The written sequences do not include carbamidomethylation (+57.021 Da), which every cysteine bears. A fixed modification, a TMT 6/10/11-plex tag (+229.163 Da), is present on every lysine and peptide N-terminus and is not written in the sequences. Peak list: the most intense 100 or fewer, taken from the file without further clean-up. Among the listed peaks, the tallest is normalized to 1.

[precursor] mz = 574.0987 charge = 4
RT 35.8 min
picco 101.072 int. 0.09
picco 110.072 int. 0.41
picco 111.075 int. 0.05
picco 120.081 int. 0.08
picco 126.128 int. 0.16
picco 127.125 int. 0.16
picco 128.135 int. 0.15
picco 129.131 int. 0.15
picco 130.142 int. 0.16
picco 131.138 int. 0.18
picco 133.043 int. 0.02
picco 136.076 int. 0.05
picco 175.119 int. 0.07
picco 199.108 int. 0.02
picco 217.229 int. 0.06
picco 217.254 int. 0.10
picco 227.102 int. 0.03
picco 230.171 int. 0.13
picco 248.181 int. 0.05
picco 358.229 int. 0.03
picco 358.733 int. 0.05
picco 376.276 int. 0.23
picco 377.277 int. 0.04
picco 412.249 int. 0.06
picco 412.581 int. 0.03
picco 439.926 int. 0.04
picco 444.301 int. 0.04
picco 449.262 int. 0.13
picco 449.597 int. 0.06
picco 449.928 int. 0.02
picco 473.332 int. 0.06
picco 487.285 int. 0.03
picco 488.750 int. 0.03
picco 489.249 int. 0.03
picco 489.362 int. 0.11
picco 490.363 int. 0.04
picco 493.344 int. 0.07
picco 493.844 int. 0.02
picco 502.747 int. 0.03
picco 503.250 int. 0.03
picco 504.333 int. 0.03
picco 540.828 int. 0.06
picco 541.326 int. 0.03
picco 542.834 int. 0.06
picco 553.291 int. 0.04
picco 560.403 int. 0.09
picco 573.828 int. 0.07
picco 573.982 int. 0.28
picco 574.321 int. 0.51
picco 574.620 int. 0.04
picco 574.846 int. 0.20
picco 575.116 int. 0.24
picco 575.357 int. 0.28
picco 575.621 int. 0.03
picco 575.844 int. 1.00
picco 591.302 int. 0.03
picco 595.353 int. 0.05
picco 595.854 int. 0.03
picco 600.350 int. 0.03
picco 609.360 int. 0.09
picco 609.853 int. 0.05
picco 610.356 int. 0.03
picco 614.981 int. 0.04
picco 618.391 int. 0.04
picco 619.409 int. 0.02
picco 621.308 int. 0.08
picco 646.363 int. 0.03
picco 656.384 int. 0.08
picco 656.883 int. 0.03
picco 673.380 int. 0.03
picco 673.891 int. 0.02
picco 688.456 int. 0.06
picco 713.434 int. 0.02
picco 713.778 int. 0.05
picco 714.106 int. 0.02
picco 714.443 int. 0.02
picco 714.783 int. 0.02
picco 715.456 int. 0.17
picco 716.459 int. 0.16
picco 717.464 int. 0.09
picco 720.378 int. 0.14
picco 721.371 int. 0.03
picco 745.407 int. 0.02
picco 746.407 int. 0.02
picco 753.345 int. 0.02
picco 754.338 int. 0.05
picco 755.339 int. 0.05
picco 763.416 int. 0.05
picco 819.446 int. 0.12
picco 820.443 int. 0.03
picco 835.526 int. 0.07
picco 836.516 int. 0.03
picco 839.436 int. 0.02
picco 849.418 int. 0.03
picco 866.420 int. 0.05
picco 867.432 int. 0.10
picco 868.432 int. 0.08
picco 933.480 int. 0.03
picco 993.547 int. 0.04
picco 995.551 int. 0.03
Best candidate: KAYATSHQIFQAIK (0.99)
Molecular formula: C98[13C]12H176N23[15N]3O26
Error: +4.1 ppm
Bond coverage: 8 of 13
Protein: MICOS complex subunit (Apool, A6IV95)
Protein positions: 167-180
Taxon: Rattus norvegicus
Residues whose order the peaks leave open: K1-S6
Peak identities: y1 376.28; y2 489.36; y3 560.40; y4 688.46; y5 835.53; b6++ 540.83; b7++ 609.36; b8++ 673.38; b8+++ 449.26; b7-H2O++ 600.35; immonium Q 101.07; immonium H 110.07; immonium F 120.08; immonium Y 136.08; tag ion 230.17; tag reporter 126.13; tag reporter 127.13; tag reporter 128.14; tag reporter 129.13; tag reporter 130.14; tag reporter 131.14; immonium H iso1 111.08; y1 iso1 377.28; b8+++ iso1 449.60; b8+++ iso2 449.93; y2 iso1 490.36; b6++ iso1 541.33

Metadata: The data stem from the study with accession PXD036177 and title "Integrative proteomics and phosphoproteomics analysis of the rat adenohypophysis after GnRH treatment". Sample origin: Rattus norvegicus. Sample conditions: material: adenohypophysis; multiplexed conditions: negative control and GnRH (gonadorelin) treated. Enzyme: trypsin. Measured on Q Exactive HF (HCD).